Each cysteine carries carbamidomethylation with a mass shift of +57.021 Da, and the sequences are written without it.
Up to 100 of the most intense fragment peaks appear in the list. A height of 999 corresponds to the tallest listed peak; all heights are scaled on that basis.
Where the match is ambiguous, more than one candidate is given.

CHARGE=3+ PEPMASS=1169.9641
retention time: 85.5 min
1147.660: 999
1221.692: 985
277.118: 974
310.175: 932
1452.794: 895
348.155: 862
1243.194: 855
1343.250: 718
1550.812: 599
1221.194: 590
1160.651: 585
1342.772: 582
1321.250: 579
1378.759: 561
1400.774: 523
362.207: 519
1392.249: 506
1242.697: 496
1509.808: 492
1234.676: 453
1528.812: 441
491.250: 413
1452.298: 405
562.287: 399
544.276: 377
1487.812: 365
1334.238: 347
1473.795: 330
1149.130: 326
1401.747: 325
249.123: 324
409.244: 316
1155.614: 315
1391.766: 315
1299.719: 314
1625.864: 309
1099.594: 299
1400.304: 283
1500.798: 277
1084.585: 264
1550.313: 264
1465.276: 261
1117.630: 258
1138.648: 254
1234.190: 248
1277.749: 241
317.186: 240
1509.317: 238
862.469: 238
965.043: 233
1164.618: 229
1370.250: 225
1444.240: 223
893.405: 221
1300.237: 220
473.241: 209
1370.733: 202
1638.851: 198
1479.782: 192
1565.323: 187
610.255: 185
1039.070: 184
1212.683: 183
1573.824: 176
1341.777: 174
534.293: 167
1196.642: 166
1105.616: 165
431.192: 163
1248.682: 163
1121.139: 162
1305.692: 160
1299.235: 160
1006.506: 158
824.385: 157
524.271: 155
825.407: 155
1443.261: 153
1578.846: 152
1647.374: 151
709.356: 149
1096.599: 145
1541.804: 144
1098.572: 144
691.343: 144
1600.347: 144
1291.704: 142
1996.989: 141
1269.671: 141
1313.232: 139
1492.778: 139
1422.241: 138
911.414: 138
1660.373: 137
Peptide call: unassigned

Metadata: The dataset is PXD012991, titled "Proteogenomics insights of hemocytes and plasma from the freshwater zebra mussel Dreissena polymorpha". In terms of species, the sample is from Dreissena polymorpha. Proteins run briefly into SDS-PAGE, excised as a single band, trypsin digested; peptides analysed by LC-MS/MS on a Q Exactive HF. Cleaved with trypsin.